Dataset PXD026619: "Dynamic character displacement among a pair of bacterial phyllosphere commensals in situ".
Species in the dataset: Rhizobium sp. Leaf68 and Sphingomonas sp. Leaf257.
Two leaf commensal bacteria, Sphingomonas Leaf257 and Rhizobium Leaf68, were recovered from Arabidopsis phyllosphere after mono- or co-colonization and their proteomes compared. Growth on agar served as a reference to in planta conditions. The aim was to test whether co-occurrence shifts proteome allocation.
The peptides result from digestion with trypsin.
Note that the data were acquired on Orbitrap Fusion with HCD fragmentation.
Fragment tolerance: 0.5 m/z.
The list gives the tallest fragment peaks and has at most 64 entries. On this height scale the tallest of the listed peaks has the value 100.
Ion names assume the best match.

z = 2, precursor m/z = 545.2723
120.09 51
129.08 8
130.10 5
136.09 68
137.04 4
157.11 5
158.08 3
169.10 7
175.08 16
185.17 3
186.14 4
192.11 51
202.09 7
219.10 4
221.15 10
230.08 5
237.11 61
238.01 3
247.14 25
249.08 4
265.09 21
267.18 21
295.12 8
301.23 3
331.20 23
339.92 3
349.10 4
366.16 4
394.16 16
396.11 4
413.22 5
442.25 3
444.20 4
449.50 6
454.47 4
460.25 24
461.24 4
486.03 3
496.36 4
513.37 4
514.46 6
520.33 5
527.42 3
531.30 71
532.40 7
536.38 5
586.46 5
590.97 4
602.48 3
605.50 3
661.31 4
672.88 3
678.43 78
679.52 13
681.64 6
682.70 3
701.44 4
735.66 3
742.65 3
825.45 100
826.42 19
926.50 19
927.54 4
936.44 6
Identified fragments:
175.08 → y1
331.20 → y3
460.25 → y4
531.30 → y5
678.43 → y6
825.45 → y7
413.22 → y7(2+)
926.50 → y8
265.09 → b2
157.11 → y1-H2O
442.25 → y4-H2O
513.37 → y5-H2O
661.31 → y6-NH3
247.14 → b2-H2O
394.16 → b3-H2O
237.11 → a2
120.09 → F immonium
461.24 → y4 iso1
532.40 → y5 iso1
679.52 → y6 iso1
826.42 → y7 iso1
927.54 → y8 iso1
Top hit: YTFFAEGVR
Match probability: 99%
Elemental formula: C52H72N12O14
Monoisotopic mass: 1088.5291 Da
Explained intensity: 64%
Bond coverage: 7 of 8
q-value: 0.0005
Stretches of unproven order: G7-V8